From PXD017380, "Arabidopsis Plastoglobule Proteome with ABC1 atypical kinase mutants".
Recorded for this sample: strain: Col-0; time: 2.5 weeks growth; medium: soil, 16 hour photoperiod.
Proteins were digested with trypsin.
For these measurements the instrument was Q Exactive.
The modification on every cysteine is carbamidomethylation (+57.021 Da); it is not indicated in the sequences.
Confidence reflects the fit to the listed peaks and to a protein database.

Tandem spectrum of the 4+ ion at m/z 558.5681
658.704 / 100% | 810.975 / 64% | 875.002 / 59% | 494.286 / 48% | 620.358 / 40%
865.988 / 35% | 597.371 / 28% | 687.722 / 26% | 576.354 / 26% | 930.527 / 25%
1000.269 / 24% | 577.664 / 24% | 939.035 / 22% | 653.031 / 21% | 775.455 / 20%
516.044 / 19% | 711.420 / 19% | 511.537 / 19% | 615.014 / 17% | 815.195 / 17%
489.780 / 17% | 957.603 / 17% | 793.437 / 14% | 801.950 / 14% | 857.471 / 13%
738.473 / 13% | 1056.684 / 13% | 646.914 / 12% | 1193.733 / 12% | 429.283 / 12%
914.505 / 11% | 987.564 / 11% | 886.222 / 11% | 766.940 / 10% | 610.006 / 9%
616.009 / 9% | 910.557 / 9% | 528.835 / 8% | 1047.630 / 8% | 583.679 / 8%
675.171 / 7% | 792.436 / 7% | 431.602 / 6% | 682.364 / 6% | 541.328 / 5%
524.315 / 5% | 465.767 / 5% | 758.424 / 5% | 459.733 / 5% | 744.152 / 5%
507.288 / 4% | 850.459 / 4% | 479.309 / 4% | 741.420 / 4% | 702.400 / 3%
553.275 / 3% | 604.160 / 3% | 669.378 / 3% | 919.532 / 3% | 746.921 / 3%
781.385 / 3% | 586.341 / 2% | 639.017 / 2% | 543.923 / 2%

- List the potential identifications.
  VASPQQAQEVHVAVRGWLKK
Match probability: 99%

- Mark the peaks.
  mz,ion
431.602,y11+++
479.309,y8++
494.286,y17++++
516.044,y18++++
528.835,y9++
553.275,int. PQQAQ
583.679,y15+++
597.371,y10++
646.914,y11++
653.031,b18+++
658.704,y17+++
682.364,b7+
687.722,y18+++
711.420,y12++
766.940,y13-NH3++
775.455,y13++
792.436,b15-NH3++
810.975,y14++
865.988,y15-H2O++
875.002,y15++
930.527,y16-NH3++
939.035,y16++
957.603,y8+
987.564,y17++
1056.684,y9+
1193.733,y10+